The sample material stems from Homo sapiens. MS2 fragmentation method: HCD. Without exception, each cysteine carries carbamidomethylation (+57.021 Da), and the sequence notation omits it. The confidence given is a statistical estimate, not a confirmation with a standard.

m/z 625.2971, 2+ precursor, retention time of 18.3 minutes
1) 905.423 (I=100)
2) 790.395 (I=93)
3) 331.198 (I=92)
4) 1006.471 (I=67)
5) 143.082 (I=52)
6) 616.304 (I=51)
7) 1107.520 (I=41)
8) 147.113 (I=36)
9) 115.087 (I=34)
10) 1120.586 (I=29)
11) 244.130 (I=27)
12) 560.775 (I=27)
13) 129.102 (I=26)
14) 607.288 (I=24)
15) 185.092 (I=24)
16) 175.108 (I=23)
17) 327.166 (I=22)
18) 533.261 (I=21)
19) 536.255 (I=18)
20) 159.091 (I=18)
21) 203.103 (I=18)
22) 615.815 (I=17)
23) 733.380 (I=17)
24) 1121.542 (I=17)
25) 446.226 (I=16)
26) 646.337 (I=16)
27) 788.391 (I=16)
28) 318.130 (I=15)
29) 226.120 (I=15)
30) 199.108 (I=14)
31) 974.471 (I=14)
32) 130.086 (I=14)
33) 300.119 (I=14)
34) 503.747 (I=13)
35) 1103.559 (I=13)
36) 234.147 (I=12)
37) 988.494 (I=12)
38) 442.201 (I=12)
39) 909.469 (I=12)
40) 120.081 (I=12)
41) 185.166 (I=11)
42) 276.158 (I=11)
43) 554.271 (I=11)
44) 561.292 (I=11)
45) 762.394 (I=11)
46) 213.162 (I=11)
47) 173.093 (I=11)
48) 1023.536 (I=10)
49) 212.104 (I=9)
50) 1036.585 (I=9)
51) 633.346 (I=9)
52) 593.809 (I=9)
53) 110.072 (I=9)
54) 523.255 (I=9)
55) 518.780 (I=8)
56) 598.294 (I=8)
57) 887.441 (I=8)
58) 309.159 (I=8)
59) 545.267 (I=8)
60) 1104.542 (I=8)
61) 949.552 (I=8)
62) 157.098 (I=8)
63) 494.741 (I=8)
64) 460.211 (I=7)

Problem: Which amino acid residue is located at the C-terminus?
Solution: K, lysine.

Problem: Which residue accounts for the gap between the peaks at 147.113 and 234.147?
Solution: The residue matching the gap of 87.034 is serine (S), residue mass 87.032.

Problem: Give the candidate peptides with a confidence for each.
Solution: {"AATTN(deam)GSLSDPSK": 0.99}

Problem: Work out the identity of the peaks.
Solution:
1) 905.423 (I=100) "y_9"
2) 790.395 (I=93) "y_8"
3) 331.198 (I=92) "y_3"
4) 1006.471 (I=67) "y_10"
5) 143.082 (I=52) "b_2"
6) 616.304 (I=51) "prec-H2O^2"
7) 1107.520 (I=41) "y_11"
8) 147.113 (I=36) "y_1"
9) 115.087 (I=34) "a_2"
10) 1120.586 (I=29) "?"
11) 244.130 (I=27) "b_3"
12) 560.775 (I=27) "?"
13) 129.102 (I=26) "y_1-H2O"
14) 607.288 (I=24) "?"
15) 185.092 (I=24) "internal-PS"
16) 175.108 (I=23) "internal-TT-CO"
17) 327.166 (I=22) "b_4-H2O"
18) 533.261 (I=21) "y_5"
19) 536.255 (I=18) "?"
20) 159.091 (I=18) "?"
21) 203.103 (I=18) "internal-TT"
22) 615.815 (I=17) "?"
23) 733.380 (I=17) "y_7"
24) 1121.542 (I=17) "?"
25) 446.226 (I=16) "y_4"
26) 646.337 (I=16) "y_6"
27) 788.391 (I=16) "?"
28) 318.130 (I=15) "internal-TTN(deam)"
29) 226.120 (I=15) "b_3-H2O"
30) 199.108 (I=14) "?"
31) 974.471 (I=14) "?"
32) 130.086 (I=14) "y_1-NH3"
33) 300.119 (I=14) "internal-SDP"
34) 503.747 (I=13) "y_10^2"
35) 1103.559 (I=13) "?"
36) 234.147 (I=12) "y_2"
37) 988.494 (I=12) "?"
38) 442.201 (I=12) "b_5-H2O"
39) 909.469 (I=12) "?"
40) 120.081 (I=12) "?"
41) 185.166 (I=11) "?"
42) 276.158 (I=11) "?"
43) 554.271 (I=11) "y_11^2"
44) 561.292 (I=11) "?"
45) 762.394 (I=11) "?"
46) 213.162 (I=11) "?"
47) 173.093 (I=11) "internal-AT"
48) 1023.536 (I=10) "?"
49) 212.104 (I=9) "?"
50) 1036.585 (I=9) "?"
51) 633.346 (I=9) "?"
52) 593.809 (I=9) "?"
53) 110.072 (I=9) "?"
54) 523.255 (I=9) "?"
55) 518.780 (I=8) "?"
56) 598.294 (I=8) "?"
57) 887.441 (I=8) "?"
58) 309.159 (I=8) "?"
59) 545.267 (I=8) "?"
60) 1104.542 (I=8) "?"
61) 949.552 (I=8) "?"
62) 157.098 (I=8) "internal-PS-CO"
63) 494.741 (I=8) "y_10-H2O^2"
64) 460.211 (I=7) "b_5"